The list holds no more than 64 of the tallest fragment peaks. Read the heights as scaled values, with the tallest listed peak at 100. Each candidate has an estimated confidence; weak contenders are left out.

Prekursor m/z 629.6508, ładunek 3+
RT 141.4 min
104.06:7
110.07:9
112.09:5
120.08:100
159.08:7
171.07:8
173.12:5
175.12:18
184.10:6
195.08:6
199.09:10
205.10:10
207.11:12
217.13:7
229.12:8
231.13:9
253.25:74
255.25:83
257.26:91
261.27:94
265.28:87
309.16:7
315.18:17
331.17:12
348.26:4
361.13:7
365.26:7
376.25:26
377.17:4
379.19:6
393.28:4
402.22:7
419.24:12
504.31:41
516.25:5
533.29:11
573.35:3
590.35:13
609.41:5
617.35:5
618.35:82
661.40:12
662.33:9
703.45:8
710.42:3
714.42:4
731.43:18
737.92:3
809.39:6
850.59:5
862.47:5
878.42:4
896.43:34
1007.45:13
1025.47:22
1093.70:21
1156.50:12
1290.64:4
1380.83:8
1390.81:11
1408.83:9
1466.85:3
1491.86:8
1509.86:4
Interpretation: (+304.21)-AQNIMESFENPFR (prob. 99%)
Modified residues: a TMTpro tag on the N-terminus | Theoretical neutral mass: 1885.9317 Da | Precursor error: -0.6 ppm | Bond coverage: 11 of 12 | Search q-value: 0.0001 | Measured neutral mass: 1885.931 Da
What each peak is:
- F immonium, 120.08
- b3, 618.35
- b2, 504.31
- y7, 896.43
- b1, 376.25
- y8, 1025.47
- b4, 731.43
- y1, 175.12
- a3, 590.35
- y8-H2O, 1007.45
- y3, 419.24
- y9, 1156.50
- y4, 533.29
- y5, 662.33
- y3-NH3, 402.22
- M immonium, 104.06
- y6, 809.39
- y4-NH3, 516.25
- b5, 862.47
- b4-NH3, 714.42
- y7-H2O, 878.42

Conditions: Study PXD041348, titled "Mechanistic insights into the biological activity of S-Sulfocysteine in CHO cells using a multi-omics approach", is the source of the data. Material from Cricetulus griseus was analysed. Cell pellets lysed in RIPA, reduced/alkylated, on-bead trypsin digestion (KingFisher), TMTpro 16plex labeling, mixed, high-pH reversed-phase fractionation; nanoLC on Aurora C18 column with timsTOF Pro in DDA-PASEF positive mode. Experimental condition: run type: fraction series; strain: CHO-K1 GS; material: cells; extract: tryptic peptides, high pH reversed-phase fraction; fraction: fraction 3. The proteins underwent trypsin digestion. Measured on timsTOF Pro.